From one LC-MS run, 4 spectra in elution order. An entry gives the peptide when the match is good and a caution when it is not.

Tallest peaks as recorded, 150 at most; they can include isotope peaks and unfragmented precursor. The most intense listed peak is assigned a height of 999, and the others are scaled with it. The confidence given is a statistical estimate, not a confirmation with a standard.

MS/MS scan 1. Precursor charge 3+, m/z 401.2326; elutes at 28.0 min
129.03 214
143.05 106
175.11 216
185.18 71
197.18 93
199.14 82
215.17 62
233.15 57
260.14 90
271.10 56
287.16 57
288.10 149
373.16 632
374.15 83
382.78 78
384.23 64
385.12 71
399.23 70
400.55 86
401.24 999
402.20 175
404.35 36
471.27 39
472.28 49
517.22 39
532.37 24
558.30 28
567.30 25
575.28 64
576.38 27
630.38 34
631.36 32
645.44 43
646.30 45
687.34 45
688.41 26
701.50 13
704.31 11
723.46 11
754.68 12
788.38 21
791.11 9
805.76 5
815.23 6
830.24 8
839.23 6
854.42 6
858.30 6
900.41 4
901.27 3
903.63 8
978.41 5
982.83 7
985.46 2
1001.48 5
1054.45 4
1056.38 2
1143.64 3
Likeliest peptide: no peptide assigned

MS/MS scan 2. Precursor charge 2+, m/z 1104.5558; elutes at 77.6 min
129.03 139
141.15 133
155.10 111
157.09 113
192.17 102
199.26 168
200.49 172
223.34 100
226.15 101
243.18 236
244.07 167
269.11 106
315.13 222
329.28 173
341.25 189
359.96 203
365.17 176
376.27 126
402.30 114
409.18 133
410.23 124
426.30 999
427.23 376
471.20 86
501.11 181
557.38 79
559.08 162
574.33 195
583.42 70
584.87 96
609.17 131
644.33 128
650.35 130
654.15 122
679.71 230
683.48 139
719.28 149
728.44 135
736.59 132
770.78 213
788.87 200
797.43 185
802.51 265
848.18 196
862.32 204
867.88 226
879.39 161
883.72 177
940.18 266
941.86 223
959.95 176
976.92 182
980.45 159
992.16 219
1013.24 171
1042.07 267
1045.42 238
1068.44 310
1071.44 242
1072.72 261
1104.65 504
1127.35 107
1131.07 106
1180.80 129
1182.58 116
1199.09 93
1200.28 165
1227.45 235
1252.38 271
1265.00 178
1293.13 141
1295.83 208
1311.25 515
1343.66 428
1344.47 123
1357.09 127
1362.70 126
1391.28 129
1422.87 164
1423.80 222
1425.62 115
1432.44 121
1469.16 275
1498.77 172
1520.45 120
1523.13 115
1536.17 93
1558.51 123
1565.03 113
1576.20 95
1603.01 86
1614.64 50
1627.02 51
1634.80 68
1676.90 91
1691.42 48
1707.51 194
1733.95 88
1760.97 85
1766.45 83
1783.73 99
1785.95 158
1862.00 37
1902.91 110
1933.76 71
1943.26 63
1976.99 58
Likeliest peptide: no reliable match

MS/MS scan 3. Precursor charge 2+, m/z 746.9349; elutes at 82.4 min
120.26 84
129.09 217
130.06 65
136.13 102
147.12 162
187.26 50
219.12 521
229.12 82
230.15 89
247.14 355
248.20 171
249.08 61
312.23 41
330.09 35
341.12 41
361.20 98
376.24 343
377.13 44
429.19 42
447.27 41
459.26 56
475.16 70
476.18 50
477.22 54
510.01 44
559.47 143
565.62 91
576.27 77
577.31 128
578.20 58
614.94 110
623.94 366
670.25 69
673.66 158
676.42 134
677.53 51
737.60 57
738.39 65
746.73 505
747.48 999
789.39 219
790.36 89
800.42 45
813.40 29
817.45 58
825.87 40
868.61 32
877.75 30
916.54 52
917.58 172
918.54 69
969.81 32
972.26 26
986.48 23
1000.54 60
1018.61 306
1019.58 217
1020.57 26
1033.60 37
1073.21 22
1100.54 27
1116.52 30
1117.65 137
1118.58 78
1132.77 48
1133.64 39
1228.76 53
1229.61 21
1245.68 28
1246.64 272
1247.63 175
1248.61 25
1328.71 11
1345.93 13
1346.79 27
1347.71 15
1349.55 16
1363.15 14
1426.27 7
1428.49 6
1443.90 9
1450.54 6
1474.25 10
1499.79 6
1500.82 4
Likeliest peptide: DLLYTDIALVKTK
Reliability: 70%
Alternative assignments: anything else (confidence 30%)
Labelled peaks:
147.12 y1
248.20 y2
376.24 y3
576.27 y10²⁺
229.12 b2
1018.61 b9
1117.65 b10
1245.68 b11
1346.79 b12
129.09 y1-H2O
230.15 y2-H2O
1000.54 b9-H2O
1228.76 b11-NH3
1328.71 b12-H2O
477.22 a4
136.13 imm(Y)
377.13 y3 iso1
1019.58 b9 iso1
1118.58 b10 iso1
1229.61 b11-NH3 iso1
1347.71 b12 iso1

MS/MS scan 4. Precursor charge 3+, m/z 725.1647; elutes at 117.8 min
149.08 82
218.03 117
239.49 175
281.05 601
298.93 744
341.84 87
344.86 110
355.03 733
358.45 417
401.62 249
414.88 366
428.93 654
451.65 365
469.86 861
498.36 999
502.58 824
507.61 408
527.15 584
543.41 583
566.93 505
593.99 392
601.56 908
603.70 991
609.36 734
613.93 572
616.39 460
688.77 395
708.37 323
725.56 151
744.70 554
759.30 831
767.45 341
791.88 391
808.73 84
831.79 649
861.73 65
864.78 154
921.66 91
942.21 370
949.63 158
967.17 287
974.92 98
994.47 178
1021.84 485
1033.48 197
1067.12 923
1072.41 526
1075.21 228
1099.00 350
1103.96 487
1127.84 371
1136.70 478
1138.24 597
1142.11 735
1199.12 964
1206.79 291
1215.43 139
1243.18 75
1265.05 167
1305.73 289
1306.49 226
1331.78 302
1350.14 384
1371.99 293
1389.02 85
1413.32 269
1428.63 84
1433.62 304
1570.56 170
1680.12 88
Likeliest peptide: no reliable match

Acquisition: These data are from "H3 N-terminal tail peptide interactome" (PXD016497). The sample was prepared from Xenopus laevis. Recorded for this sample: material: egg extract; extract: biotinylated H3.3 N-terminal tail peptide pull-down, streptavidin beads. Peptides were produced with trypsin as the protease. Fragmentation was carried out by HCD, with Orbitrap Fusion as the instrument. The fragment scans are low resolution (about ±0.5 m/z).